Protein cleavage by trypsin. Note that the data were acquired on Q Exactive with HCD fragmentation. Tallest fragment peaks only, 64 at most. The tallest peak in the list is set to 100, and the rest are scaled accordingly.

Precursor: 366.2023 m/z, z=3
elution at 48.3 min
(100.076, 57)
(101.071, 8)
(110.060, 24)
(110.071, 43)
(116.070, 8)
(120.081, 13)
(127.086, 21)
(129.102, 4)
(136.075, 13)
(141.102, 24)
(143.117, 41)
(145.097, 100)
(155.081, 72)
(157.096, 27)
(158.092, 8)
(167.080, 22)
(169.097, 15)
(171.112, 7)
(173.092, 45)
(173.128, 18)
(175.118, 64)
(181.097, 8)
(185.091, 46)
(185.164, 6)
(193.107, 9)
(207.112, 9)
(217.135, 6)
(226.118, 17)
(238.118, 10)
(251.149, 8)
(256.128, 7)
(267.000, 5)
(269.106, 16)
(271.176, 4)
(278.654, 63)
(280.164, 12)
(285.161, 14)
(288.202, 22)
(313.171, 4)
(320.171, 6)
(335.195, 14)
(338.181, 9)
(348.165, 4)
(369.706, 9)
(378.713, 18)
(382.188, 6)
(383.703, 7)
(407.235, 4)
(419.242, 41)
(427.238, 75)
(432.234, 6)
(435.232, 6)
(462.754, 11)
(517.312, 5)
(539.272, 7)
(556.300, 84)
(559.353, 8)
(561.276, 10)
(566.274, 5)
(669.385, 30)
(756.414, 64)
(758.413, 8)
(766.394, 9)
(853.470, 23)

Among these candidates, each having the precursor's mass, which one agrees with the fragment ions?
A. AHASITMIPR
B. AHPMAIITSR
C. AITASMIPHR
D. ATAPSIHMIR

Answer: D
Matched b and y ions per candidate: 1 for A, 1 for B, 1 for C and 13 for D.

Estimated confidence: very strong
Peak assignments:
ion	m/z
imm(H)	110.071
internal AP-28	141.102
a2	145.097
b2-18	155.081
internal PS-28	157.096
y1-17	158.092
internal PS-18	167.080
internal AP	169.097
b2	173.092
y1	175.118
internal PS	185.091
b3-18	226.118
internal APS-18	238.118
internal IH	251.149
internal APS	256.128
internal HM	269.106
y2-17	271.176
y4^2	278.654
y7^3	285.161
y2	288.202
internal SIH-18	320.171
y5^2	335.195
internal SIH	338.181
y6-18^2	369.706
y6^2	378.713
internal IHM	382.188
y3	419.242
y7^2	427.238
internal PSIH	435.232
y8^2	462.754
y4-17	539.272
y4	556.300
internal PSIHM	566.274
y5	669.385
y6	756.414
y7	853.470